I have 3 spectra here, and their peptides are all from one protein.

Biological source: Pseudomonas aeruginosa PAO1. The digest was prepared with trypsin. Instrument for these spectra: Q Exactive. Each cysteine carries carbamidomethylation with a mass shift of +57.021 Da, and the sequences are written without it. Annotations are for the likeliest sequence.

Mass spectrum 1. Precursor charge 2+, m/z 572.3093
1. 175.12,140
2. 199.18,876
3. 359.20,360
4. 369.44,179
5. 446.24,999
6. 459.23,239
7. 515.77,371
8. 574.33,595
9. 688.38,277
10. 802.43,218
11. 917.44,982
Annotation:
175.12 y1 +R
359.20 y3 +PS
446.24 y4 +S
574.33 y5 +K
688.38 y6 +N
802.43 y7 +N
917.44 y8 +D
459.23 y8++
515.77 y9++ +L
199.18 a2
Best match: LLDNNKSPSR - 99%

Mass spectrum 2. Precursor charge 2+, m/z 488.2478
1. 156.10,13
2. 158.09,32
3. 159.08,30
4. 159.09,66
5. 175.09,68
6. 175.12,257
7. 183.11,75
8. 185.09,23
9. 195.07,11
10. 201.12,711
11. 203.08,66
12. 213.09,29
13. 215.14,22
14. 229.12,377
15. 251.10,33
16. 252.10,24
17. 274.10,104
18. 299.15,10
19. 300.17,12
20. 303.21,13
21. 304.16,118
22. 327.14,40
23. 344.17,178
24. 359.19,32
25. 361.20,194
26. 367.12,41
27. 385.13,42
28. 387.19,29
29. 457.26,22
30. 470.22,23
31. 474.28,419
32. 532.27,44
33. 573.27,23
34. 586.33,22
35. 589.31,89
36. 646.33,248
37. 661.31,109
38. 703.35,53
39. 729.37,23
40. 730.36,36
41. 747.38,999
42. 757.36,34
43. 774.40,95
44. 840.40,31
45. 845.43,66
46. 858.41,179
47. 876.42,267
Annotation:
175.12 y1 +R
361.20 y2 +W
474.28 y3 +I
589.31 y4 +D
646.33 y5 +G
747.38 y6 +T
876.42 y7 +E
229.12 b2 +VE
387.19 b4 +TG
158.09 y1-NH3
344.17 y2-NH3
457.26 y3-NH3
729.37 y6-H2O
730.36 y6-NH3
858.41 y7-H2O
201.12 a2
359.19 a4
159.08 TG internal
274.10 TGD internal
300.17 IW internal
159.09 W immonium
Best match: VETGDIWR - 99%

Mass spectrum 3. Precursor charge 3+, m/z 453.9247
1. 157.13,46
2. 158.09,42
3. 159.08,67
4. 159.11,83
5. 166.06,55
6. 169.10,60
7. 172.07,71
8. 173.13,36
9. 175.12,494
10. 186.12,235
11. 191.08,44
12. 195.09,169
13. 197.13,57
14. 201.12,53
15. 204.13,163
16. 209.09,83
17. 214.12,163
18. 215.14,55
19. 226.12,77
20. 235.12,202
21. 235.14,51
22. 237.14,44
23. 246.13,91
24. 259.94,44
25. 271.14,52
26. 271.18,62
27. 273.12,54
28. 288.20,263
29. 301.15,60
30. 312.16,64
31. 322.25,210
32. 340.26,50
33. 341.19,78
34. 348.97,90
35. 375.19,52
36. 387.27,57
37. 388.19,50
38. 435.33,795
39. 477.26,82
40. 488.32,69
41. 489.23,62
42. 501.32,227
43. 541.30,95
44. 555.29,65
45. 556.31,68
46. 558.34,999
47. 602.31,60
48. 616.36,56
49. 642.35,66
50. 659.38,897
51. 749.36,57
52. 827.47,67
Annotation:
175.12 y1 +R
288.20 y2 +L
387.27 y3 +V
501.32 y4 +N
558.34 y5 +G
659.38 y6 +T
186.12 b2 +GK
301.15 b3 +D
602.31 b6 +TIS
158.09 y1-NH3
271.18 y2-NH3
541.30 y5-NH3
642.35 y6-NH3
827.47 y8-H2O
169.10 b2-NH3
159.08 TG internal
172.07 GN internal
173.13 IS-CO internal
197.13 TI-H2O internal
201.12 IS internal
214.12 NV internal
215.14 TI internal
271.14 GNV internal
273.12 TGN internal
Best match: GKDTISVTGNVLR - 99%

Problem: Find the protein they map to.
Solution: Isocitrate dehydrogenase [NADP] (idh, Q9I0L4).

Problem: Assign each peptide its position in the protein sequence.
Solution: VETGDIWR (450-457), GKDTISVTGNVLR (535-547), LLDNNKSPSR (640-649).

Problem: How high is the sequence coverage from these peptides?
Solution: Of the 741 residues in the protein, the peptides cover 31, or 4%.